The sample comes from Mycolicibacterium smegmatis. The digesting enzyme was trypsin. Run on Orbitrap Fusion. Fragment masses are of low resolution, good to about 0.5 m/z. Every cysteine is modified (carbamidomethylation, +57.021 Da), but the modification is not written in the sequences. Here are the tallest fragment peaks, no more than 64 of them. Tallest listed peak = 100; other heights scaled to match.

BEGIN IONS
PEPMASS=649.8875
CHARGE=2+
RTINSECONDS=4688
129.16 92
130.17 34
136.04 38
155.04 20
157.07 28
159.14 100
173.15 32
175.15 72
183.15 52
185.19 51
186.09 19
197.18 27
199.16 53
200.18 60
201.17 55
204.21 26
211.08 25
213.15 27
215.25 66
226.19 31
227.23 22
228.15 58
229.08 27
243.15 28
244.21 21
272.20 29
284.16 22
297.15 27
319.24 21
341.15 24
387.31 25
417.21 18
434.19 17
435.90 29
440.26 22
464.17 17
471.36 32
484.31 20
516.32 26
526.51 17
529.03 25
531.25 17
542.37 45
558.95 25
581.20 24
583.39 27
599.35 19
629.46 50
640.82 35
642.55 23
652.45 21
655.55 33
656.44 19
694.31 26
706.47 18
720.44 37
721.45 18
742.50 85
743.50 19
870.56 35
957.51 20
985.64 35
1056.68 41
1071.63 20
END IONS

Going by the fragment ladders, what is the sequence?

Precursor record: m/z 649.8875 | charge 2+ | neutral mass 1297.760 Da.

y ions in order from the C-terminus, measured from water plus a proton (19.018):
y1 175.15: +156.13 = R
y3 387.31: +212.16 = perhaps D + P, or L/I + V (order unknown)
y4 516.32: +129.01 = E
y5 629.46: +113.14 = L/I
y6 742.50: +113.04 = L/I
y7 870.56: +128.06 = K/Q
y8 985.64: +115.08 = D
y9 1056.68: +71.04 = A
Taking the last y ion from MH+ leaves 242.09 = perhaps E + L/I, or K/Q + N (order unknown)

Putting the steps together: [242.09]AD(K/Q)LLE[212.16]R. This is not a full sequence. Read L as L or I.

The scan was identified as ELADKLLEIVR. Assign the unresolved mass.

EL accounts for the 242.09 gap (calc. 242.127).
IV accounts for the 212.16 gap (calc. 212.152).
The whole peptide comes to 1297.761 Da, against 1297.760 measured.

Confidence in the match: 99%
Matched peaks:
y1-H2O: 157.07
y1: 175.15
a2: 215.25
b2: 243.15
y3: 387.31
y7^2+: 435.90
y4: 516.32
y9^2+: 529.03
y5: 629.46
prec-H2O^2+: 640.82
b6-H2O: 652.45
y6: 742.50
y6 13C: 743.50
y7: 870.56
y8: 985.64
y9: 1056.68